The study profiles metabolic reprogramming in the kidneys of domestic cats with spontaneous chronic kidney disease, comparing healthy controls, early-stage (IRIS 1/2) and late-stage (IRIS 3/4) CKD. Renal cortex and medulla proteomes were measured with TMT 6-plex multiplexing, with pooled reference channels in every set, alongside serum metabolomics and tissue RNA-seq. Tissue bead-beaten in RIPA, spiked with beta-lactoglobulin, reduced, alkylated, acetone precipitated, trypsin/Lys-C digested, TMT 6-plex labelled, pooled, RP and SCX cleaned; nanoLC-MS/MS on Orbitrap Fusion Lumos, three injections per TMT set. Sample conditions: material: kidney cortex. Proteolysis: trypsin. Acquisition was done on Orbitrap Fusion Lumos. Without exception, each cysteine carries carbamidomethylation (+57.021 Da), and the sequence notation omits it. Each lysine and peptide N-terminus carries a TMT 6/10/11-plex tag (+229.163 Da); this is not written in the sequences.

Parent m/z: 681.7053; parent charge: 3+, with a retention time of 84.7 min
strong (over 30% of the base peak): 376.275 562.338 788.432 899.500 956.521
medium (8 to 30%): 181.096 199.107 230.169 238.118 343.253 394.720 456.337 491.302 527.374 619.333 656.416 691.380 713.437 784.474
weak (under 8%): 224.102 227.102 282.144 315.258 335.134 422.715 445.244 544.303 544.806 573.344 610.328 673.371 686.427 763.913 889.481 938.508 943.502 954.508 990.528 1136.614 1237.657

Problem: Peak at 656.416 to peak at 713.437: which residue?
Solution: Gap of 57.021 observed, consistent with residue mass 57.021 for glycine (G).

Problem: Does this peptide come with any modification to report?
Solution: Modified: yes (deamidation on N7).

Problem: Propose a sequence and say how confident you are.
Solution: IIAEGAN(deam)GPTTPEADK
Match confidence: near certain, 99%
Lower-ranked matches: none found

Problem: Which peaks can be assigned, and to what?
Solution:
y1: 376.275
y2: 491.302
y3: 562.338
y4: 691.380
y5: 788.432
y5^2: 394.720
y6: 889.481
y6^2: 445.244
y7: 990.528
b1: 343.253
b2: 456.337
b3: 527.374
b4: 656.416
b5: 713.437
b6: 784.474
b7: 899.500
b8: 956.521
y4-H2O: 673.371
b8-H2O: 938.508
b10-H2O: 1136.614
b11-H2O: 1237.657
a1: 315.258
internal-PT-H2O: 181.096
internal-PT: 199.107
internal-PE: 227.102
intact tag: 230.169

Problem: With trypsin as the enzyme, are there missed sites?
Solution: Missed cleavages: none.